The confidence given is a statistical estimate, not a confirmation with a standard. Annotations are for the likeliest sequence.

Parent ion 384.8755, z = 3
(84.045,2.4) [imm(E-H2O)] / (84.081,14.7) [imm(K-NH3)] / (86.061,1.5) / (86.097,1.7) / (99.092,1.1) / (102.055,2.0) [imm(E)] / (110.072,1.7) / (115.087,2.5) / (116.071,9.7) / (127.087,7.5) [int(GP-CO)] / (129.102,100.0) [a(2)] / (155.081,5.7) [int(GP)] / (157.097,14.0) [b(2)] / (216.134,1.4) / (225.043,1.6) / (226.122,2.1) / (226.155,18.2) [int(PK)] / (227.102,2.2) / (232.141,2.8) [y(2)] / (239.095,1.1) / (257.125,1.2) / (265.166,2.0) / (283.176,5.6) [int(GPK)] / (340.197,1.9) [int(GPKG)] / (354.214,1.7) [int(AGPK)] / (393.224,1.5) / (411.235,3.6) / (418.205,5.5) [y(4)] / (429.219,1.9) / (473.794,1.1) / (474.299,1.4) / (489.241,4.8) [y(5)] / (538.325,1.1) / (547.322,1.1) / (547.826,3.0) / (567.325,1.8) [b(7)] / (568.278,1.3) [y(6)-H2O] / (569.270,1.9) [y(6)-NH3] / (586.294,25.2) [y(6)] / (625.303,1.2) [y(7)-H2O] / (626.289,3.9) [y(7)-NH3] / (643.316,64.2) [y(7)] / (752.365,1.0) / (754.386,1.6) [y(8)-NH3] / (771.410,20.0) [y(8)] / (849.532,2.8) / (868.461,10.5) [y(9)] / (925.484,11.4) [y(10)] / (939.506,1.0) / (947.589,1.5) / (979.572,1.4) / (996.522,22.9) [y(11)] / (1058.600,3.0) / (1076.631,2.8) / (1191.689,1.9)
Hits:
#1 GVAGPKGPAGERG - 99%
Modified residues: none
Error: -0.0 ppm
Intensity explained: 85%
Bonds covered: 9 of 12
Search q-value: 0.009
Organism: Homo sapiens

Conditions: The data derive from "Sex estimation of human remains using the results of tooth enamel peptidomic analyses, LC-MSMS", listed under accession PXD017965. The sample was obtained from Homo sapiens. Sample conditions: material: tooth enamel (archaeological remains). The spectra come from peptides that were not subjected to protease digestion. Mass spectrometer: Q Exactive.